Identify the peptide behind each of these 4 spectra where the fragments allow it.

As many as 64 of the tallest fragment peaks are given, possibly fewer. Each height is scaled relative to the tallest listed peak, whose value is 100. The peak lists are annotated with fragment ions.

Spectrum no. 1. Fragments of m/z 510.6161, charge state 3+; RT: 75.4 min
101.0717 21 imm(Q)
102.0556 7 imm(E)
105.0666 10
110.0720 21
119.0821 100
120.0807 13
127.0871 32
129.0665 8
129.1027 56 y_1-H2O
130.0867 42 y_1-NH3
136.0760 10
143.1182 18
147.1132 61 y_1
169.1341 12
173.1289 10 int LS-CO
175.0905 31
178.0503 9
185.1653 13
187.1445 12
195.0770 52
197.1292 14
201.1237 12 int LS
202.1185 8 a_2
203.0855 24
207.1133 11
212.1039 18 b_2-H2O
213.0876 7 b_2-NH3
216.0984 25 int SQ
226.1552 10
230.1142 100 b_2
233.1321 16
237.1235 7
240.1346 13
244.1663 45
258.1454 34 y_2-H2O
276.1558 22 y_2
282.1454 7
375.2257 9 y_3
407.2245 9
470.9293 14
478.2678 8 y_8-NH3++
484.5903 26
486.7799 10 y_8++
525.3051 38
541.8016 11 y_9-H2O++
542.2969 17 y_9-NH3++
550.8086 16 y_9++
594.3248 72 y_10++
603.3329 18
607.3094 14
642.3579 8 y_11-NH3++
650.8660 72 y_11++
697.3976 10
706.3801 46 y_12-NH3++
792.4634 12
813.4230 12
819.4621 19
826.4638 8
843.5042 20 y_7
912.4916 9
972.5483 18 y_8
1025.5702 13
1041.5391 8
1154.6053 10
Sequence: TQLSQEAQRIVEK
Confidence: very strong
Alternative assignments: n/a
Chemical formula: C64H112N20O23

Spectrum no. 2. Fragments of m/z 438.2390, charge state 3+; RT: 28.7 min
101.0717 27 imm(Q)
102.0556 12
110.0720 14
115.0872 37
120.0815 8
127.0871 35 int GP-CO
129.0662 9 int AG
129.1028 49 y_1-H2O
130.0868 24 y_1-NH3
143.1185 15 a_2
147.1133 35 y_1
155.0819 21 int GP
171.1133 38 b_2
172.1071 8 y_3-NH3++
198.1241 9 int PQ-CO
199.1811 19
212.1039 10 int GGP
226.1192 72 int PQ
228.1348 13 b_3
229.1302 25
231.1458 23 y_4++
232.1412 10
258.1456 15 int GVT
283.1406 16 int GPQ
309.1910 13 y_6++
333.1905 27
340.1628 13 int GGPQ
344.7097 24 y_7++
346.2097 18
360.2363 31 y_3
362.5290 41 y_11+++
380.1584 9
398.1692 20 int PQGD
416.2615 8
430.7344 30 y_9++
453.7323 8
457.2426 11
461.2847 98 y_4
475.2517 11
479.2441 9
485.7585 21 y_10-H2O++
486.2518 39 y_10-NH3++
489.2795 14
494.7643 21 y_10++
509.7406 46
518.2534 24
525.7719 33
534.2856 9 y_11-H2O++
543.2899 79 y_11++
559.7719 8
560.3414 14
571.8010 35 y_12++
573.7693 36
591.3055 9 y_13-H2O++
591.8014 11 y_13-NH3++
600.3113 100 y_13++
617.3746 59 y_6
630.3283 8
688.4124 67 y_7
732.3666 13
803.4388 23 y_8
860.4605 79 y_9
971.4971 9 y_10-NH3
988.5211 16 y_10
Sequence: IGGPQGDAGVTGRK
Confidence: very strong
Alternative assignments: n/a
Chemical formula: C54H93N19O19

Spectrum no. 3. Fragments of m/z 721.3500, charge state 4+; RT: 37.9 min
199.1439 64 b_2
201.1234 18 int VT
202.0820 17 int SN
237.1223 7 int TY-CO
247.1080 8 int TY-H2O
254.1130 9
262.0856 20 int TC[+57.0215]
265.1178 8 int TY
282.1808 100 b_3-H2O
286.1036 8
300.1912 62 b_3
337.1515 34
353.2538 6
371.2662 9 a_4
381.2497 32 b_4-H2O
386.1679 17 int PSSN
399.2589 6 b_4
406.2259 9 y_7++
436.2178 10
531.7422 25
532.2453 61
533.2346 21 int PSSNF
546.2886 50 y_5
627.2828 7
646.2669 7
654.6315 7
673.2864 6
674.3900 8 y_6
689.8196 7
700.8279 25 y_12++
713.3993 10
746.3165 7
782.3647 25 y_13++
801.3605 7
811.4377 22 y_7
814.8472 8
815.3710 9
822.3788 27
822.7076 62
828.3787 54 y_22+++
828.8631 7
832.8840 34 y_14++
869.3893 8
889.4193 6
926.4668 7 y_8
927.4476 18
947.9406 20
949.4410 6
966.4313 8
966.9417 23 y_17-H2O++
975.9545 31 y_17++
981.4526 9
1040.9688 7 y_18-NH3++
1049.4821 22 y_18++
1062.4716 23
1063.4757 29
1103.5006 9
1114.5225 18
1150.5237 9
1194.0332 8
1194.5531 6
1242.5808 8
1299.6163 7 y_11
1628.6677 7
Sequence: VVTVPSSNFGTQTYTC[+57.0215]NVDHKPSNTK isolated at M+1
Confidence: moderate
Alternative assignments: VVTVPSSN[+0.9840]FGTQTYTC[+57.0215]NVDHKPSNTK, very weak
Either deamidation, or the instrument picked a heavier isotope.

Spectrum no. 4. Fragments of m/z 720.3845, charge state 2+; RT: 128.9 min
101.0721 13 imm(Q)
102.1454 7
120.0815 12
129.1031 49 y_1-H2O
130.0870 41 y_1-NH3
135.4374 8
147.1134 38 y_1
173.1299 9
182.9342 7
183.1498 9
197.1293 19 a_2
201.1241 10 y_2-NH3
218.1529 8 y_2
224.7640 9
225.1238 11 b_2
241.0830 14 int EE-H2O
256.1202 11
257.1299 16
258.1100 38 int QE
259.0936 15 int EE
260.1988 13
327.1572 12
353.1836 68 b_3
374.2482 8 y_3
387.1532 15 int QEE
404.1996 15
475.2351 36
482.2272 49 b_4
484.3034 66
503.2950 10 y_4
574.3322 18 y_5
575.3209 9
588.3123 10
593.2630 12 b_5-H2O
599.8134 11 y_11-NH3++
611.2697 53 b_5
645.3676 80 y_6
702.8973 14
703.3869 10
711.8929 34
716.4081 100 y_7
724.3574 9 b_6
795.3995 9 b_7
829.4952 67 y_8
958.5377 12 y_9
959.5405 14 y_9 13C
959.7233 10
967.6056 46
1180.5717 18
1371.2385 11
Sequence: [-17.0265]-QLQEELAAAERAK
Confidence: very strong
Alternative assignments: n/a
Chemical formula: C61H102N18O22

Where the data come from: Biological source: Homo sapiens. MS/MS fragmentation: HCD.